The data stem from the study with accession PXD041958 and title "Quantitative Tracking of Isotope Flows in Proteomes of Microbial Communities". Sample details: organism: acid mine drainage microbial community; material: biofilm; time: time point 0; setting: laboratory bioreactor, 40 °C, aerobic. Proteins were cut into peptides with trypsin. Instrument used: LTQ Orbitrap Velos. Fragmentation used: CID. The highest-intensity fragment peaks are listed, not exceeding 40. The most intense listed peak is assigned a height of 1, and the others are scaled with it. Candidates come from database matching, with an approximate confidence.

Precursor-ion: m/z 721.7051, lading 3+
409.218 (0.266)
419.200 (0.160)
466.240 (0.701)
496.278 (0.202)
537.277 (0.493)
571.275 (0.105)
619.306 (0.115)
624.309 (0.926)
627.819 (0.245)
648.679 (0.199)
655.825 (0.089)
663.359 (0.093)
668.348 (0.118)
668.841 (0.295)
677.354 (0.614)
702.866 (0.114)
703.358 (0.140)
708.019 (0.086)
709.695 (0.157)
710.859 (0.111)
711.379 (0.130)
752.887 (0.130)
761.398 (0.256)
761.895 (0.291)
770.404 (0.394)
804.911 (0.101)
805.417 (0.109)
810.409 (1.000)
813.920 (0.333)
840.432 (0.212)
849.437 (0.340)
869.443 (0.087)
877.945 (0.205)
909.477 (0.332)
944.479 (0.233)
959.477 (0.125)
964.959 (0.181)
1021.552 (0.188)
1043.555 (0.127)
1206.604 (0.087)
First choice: QKIDNLGEAGDLVSVSAGYAR 90%
Mods: none
Theoretical neutral mass: 2162.0968 Da
Share of listed intensity explained: 76%
Bonds covered: 8 of 20
Assigned peaks:
y3 +YAR	409.22
y4 +G	466.24
y5 +A	537.28
y6 +S	624.31
y8 +SV	810.41
y9 +V	909.48
b11^2	571.28
b12^2 +L	627.82
b13^2 +V	677.35
b15^2 +SV	770.40
b16^2 +S	813.92
b17^2 +A	849.44
b18^2 +G	877.95
b19^2 +Y	959.48
b12-NH3^2	619.31
b13-H2O^2	668.35
b13-NH3^2	668.84
b15-H2O^2	761.40
b15-NH3^2	761.90
b16-H2O^2	804.91
b17-H2O^2	840.43
b18-NH3^2	869.44
b16-H2O^2 iso1	805.42